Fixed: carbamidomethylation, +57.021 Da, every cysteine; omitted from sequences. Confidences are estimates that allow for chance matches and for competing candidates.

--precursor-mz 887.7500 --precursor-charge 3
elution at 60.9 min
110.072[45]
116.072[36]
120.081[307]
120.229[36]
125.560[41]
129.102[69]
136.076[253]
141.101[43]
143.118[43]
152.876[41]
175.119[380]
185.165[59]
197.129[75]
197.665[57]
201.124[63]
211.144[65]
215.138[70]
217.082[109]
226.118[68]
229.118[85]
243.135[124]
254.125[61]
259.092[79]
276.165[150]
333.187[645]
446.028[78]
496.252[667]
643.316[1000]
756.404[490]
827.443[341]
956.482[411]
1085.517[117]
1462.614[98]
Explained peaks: y1 175.119, y2 276.165, y3 333.187, y4 496.252, y5 643.316, y6 756.404, y7 827.443, y8 956.482, y9 1085.517, b2 229.118, a2 201.124, int LE-CO 215.138, int LE 243.135, int EE 259.092, immonium F 120.081, immonium Y 136.076
Ranking:
1. LDCAM(+15.99)DACINLGLLEEALFYGTR [0.90]
Molecular formula: C114H181N29O38S3; Calculated monoisotopic mass: 2660.2284 Da; Protein match: Histone-lysine N-methyltransferase SMYD3 (SMYD3, Q9H7B4); Location: 331-353; Observed mass: 2660.228 Da; Order not fixed by the main ion series: L1-D2, C3-L14

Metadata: The sample analysed here came from Homo sapiens. The fragmentation method was HCD.